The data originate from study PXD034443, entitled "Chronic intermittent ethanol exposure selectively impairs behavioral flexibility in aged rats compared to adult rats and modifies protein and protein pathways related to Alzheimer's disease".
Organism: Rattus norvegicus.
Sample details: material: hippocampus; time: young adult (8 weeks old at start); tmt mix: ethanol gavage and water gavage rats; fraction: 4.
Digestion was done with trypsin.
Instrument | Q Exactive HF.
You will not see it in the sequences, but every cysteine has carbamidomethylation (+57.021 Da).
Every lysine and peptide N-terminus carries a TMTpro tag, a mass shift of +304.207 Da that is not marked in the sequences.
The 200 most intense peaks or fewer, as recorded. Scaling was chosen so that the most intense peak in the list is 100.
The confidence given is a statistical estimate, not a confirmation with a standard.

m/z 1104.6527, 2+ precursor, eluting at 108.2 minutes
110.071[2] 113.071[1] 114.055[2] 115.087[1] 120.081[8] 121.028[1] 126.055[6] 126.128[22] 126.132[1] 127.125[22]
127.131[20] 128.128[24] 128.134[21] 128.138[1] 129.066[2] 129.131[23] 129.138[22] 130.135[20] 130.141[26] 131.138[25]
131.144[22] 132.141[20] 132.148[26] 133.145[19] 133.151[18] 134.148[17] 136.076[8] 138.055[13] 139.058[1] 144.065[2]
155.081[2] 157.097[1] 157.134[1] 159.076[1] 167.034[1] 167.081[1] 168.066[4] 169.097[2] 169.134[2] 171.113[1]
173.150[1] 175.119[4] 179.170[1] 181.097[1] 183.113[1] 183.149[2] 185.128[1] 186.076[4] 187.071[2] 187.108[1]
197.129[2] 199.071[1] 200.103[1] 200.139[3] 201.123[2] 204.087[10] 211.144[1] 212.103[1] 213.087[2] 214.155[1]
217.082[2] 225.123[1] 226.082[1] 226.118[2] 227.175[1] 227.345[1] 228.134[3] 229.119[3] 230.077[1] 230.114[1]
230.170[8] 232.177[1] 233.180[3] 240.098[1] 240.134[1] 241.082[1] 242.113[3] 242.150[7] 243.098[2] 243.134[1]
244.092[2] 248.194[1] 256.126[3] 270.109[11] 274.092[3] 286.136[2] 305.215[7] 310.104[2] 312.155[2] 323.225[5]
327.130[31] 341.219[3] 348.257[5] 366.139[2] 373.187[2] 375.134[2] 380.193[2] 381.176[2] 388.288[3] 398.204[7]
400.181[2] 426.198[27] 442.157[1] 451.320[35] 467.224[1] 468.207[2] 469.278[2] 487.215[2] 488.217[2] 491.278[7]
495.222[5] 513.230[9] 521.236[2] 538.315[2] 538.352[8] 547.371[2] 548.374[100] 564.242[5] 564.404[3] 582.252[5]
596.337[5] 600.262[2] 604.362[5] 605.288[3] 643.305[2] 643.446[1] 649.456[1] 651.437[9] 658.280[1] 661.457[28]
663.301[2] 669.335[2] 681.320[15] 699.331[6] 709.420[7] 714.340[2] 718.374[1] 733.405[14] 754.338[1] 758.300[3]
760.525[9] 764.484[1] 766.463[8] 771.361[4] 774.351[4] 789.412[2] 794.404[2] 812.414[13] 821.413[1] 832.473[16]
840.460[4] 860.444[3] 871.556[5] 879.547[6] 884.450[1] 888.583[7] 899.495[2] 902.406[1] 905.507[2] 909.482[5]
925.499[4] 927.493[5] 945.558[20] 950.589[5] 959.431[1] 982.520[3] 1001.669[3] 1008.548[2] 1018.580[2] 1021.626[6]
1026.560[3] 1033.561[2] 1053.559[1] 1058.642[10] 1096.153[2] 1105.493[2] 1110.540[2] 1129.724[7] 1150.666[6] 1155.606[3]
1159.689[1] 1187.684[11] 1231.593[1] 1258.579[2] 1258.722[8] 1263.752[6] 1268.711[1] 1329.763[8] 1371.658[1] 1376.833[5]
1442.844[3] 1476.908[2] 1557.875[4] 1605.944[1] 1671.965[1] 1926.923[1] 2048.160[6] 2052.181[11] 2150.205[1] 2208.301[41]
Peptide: GELEVLLEAAIDLSK [99%]
Modifications: only the fixed ones; Precursor mass error: -0.1 ppm; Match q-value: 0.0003; From protein: ubiquitinyl hydrolase 1 (Usp9x, A0A0G2K2C7); Species: Rattus norvegicus; Measured neutral mass: 2207.291 Da
Fragment matches:
mz,ion
451.320,y1 +K
538.352,y2 +S
651.437,y3 +L
766.463,y4 +D
879.547,y5 +I
950.589,y6 +A
1021.626,y7 +A
1150.666,y8 +E
1263.752,y9 +L
1376.833,y10 +L
491.278,b2 +GE
604.362,b3 +L
733.405,b4 +E
832.473,b5 +V
945.558,b6 +L
1058.642,b7 +L
1187.684,b8 +E
1258.722,b9 +A
1329.763,b10 +A
1442.844,b11 +I
1557.875,b12 +D
1159.689,a8
2208.301,p
305.215,whole tag
126.128,tag reporter
126.132,tag reporter
127.125,tag reporter
127.131,tag reporter
128.128,tag reporter
128.134,tag reporter
128.138,tag reporter
129.131,tag reporter
129.138,tag reporter
130.135,tag reporter
130.141,tag reporter
131.138,tag reporter
131.144,tag reporter
132.141,tag reporter
132.148,tag reporter
133.145,tag reporter
133.151,tag reporter
134.148,tag reporter